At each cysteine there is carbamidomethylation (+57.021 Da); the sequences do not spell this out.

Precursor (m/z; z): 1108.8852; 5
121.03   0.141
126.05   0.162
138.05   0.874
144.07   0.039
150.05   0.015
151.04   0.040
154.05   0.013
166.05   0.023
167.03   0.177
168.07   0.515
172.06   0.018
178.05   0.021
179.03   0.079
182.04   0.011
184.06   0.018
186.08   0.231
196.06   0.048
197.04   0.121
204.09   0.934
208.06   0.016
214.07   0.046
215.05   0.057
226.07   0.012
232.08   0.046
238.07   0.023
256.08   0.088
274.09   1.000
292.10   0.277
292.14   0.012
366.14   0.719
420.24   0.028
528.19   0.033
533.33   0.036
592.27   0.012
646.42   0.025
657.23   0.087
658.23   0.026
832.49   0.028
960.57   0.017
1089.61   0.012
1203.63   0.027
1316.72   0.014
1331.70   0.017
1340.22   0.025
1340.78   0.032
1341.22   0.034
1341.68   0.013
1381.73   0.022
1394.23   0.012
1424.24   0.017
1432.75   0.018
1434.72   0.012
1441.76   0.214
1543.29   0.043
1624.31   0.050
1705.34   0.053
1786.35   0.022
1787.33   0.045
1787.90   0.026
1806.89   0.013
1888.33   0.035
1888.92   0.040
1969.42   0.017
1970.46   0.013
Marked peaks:
138.05,oxonium HexNAc fragment
144.07,oxonium HexNAc fragment
168.07,oxonium HexNAc-2H2O
186.08,oxonium HexNAc-H2O
204.09,oxonium HexNAc
274.09,oxonium NeuAc-H2O
292.10,oxonium NeuAc
366.14,oxonium HexHexNAc
420.24,y4
528.19,oxonium Hex2HexNAc
533.33,y5
592.27,b5
646.42,y6
657.23,oxonium HexHexNAcNeuAc
832.49,y7
960.57,y8
1089.61,y9
1203.63,y10
1316.72,y11
1340.22,Y0++
1441.76,Y1++
1543.29,Y2++
1624.31,Y3++
1705.34,Y4++
1786.35,Y5++
Proposed sequence: MVSHHN[Glycan:HexNAc5Hex6NeuAc3]LTTGATLINEQWLLTTAK
Conf.: 0.90
Close rivals: none
PTMs: an N-glycan of composition HexNAc5Hex6NeuAc3 on N6
Chemical formula: C227H367N41O115S
Monoisotopic mass: 5539.3851 Da
Matched intensity: 77%
Bond coverage: 9 of 23
Precursor neutral mass: 5539.390 Da
Residues whose order the peaks leave open: M1-H5, N6-L13, T21-K24

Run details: Material from Homo sapiens was analysed. The sample: material: L-PRF conditioned medium; extract: conditioned medium, 3 kDa ultrafiltration. Proteolysis was carried out with trypsin. Peptides were fragmented with HCD and the spectra were recorded on LTQ Orbitrap Elite.